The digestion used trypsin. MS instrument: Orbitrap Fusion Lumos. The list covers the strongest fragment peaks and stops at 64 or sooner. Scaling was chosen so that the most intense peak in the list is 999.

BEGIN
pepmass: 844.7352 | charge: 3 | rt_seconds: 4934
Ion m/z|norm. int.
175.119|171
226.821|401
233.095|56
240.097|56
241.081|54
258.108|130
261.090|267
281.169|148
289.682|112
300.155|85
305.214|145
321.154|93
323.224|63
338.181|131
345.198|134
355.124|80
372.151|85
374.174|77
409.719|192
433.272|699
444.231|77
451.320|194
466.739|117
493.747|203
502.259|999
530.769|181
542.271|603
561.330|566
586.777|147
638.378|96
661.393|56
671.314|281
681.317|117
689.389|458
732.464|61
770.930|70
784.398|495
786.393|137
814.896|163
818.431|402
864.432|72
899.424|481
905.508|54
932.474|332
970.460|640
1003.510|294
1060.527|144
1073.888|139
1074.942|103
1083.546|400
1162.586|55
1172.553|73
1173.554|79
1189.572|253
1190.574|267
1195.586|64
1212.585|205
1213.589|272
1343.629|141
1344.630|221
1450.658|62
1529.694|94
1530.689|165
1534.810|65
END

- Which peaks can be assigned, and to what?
  m/z 175.12: y1
m/z 338.18: y2
m/z 542.27: y4
m/z 671.31: y5
m/z 784.40: y6
m/z 899.42: y7
m/z 970.46: y8
m/z 1083.55: y9
m/z 1212.59: y10
m/z 1343.63: y11
m/z 1529.69: y13
m/z 433.27: b1
m/z 561.33: b2
m/z 689.39: b3
m/z 818.43: b4
m/z 932.47: b5
m/z 1003.51: b6
m/z 1060.53: b7
m/z 1189.57: b8
m/z 321.15: y2-NH3
m/z 1172.55: b8-NH3
m/z 661.39: a3
m/z 233.10: internal EM-CO
m/z 240.10: internal QE-H2O
m/z 258.11: internal QE
m/z 261.09: internal EM
m/z 300.16: internal LAD
m/z 372.15: internal QEN
m/z 374.17: internal MEL
m/z 305.21: whole tag
m/z 1173.55: b8-NH3 iso1
m/z 1190.57: b8 iso1
m/z 1213.59: y10 iso1
m/z 1344.63: y11 iso1
m/z 1530.69: y13 iso1

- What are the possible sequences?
  1. (+304.21)-QQQENAGEMELADLEGFYR - 0.99

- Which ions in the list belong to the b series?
  b1, b2, b3, b4, b5, b6, b7 and b8.